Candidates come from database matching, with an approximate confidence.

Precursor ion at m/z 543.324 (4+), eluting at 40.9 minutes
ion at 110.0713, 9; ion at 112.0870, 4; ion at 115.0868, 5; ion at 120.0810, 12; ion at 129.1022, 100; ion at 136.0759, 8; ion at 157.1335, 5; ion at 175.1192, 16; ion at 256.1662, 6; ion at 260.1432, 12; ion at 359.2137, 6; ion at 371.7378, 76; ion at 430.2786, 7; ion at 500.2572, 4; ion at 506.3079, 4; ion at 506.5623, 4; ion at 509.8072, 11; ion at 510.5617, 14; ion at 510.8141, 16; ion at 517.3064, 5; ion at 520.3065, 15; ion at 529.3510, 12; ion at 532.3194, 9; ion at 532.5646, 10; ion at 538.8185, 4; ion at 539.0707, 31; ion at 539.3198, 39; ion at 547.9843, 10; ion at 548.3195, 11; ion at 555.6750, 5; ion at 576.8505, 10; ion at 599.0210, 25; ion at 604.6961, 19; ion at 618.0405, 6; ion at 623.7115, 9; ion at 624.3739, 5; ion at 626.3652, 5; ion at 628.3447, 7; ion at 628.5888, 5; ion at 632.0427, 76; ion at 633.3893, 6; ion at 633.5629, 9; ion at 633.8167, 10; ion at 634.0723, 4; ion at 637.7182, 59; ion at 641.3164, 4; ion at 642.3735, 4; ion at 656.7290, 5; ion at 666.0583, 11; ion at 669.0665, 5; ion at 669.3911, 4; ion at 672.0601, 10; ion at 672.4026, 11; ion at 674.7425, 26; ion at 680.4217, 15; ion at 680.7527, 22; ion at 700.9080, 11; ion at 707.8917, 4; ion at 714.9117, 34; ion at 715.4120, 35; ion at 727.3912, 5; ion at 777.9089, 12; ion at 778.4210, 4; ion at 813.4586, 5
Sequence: MKVFVTRRIPAEGRVALAR, almost certain, 99%
Elemental formula: C96H168N32O23S | Theoretical neutral mass: 2169.2681 Da | Share of listed intensity explained: 51% | Cleavages seen: 12 of 18 | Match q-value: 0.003 | From protein: Glyoxylate reductase/hydroxypyruvate reductase (GRHPR, Q9UBQ7) | Residues: 7-25 | Organism: Homo sapiens | Residues the ladder does not order: V5-R8, P10-E12, G13-R14
Ion assignments:
ion at 110.0713, 9 <?>; ion at 112.0870, 4 <immonium R-NH3>; ion at 115.0868, 5 <?>; ion at 120.0810, 12 <immonium F>; ion at 129.1022, 100 <?>; ion at 136.0759, 8 <?>; ion at 157.1335, 5 <?>; ion at 175.1192, 16 <y1>; ion at 256.1662, 6 <internal ALA>; ion at 260.1432, 12 <b2>; ion at 359.2137, 6 <b3>; ion at 371.7378, 76 <y7^2>; ion at 430.2786, 7 <y4>; ion at 500.2572, 4 <?>; ion at 506.3079, 4 <?>; ion at 506.5623, 4 <?>; ion at 509.8072, 11 <b8^2>; ion at 510.5617, 14 <?>; ion at 510.8141, 16 <?>; ion at 517.3064, 5 <?>; ion at 520.3065, 15 <y10^2>; ion at 529.3510, 12 <y5>; ion at 532.3194, 9 <?>; ion at 532.5646, 10 <?>; ion at 538.8185, 4 <precursor-H2O^4>; ion at 539.0707, 31 <precursor-NH3^4>; ion at 539.3198, 39 <precursor-NH3^4 13C>; ion at 547.9843, 10 <b14^3>; ion at 548.3195, 11 <b14^3 13C>; ion at 555.6750, 5 <y15^3>; ion at 576.8505, 10 <y11^2>; ion at 599.0210, 25 <?>; ion at 604.6961, 19 <b16^3>; ion at 618.0405, 6 <?>; ion at 623.7115, 9 <?>; ion at 624.3739, 5 <?>; ion at 626.3652, 5 <?>; ion at 628.3447, 7 <?>; ion at 628.5888, 5 <?>; ion at 632.0427, 76 <?>; ion at 633.3893, 6 <?>; ion at 633.5629, 9 <?>; ion at 633.8167, 10 <?>; ion at 634.0723, 4 <?>; ion at 637.7182, 59 <y17^3>; ion at 641.3164, 4 <?>; ion at 642.3735, 4 <b17^3>; ion at 656.7290, 5 <?>; ion at 666.0583, 11 <b18^3>; ion at 669.0665, 5 <?>; ion at 669.3911, 4 <?>; ion at 672.0601, 10 <?>; ion at 672.4026, 11 <?>; ion at 674.7425, 26 <?>; ion at 680.4217, 15 <y18^3>; ion at 680.7527, 22 <y18^3 13C>; ion at 700.9080, 11 <?>; ion at 707.8917, 4 <?>; ion at 714.9117, 34 <b12^2>; ion at 715.4120, 35 <b12^2 13C>; ion at 727.3912, 5 <?>; ion at 777.9089, 12 <?>; ion at 778.4210, 4 <?>; ion at 813.4586, 5 <?>

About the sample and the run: The study's record names Escherichia coli and Homo sapiens. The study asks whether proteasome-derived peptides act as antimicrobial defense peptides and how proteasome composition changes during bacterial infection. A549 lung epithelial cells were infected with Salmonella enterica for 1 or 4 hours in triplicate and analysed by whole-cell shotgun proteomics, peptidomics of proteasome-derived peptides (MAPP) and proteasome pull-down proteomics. The sample: strain: A549; material: cells. The workflow contained no protease digestion step. Instrument = Orbitrap Exploris 480; fragmentation = HCD.